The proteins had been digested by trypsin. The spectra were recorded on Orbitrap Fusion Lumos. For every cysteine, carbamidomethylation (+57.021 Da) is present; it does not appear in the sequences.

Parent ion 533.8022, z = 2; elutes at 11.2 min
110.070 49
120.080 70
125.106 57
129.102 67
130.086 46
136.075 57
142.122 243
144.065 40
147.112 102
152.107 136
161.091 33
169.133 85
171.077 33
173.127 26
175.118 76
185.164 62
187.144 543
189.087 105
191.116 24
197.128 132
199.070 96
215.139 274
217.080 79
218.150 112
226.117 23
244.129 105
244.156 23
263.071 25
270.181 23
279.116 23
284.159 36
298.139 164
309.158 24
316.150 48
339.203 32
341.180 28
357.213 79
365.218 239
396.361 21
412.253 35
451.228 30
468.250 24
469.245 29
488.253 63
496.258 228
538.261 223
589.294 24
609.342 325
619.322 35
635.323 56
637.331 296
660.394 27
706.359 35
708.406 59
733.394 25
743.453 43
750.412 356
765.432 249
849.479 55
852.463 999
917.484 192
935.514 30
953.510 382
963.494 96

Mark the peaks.
F immonium = 120.080 | y1-H2O = 129.102 | y1-NH3 = 130.086 | y1 = 147.112 | internal TS-CO = 161.091 | internal TS-H2O = 171.077 | a2 = 187.144 | internal TS = 189.087 | b2-H2O = 197.128 | b2 = 215.139 | y2 = 218.150 | internal SGV-H2O = 226.117 | internal SGV = 244.129 | internal GVL = 270.181 | internal MF = 279.116 | b3-H2O = 284.159 | b4-H2O = 341.180 | internal SGVL = 357.213 | y3 = 365.218 | y9-H2O++ = 468.250 | y4 = 496.258 | y5 = 609.342 | y6 = 708.406 | y7 = 765.432 | y8 = 852.463 | y9 = 953.510

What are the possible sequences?
LTSGVLMFAK
Certainty: 0.99

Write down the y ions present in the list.
y1, y2, y3, y4, y5, y6, y7, y8 and y9.

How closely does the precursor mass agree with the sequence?
The deviation from the calculated m/z of 533.8019 is +0.6 ppm.

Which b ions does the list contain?
b2.

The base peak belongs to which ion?
m/z: 852.463 | Ion: y8 | Description: the last 8 residues (SGVLMFAK), charge 1+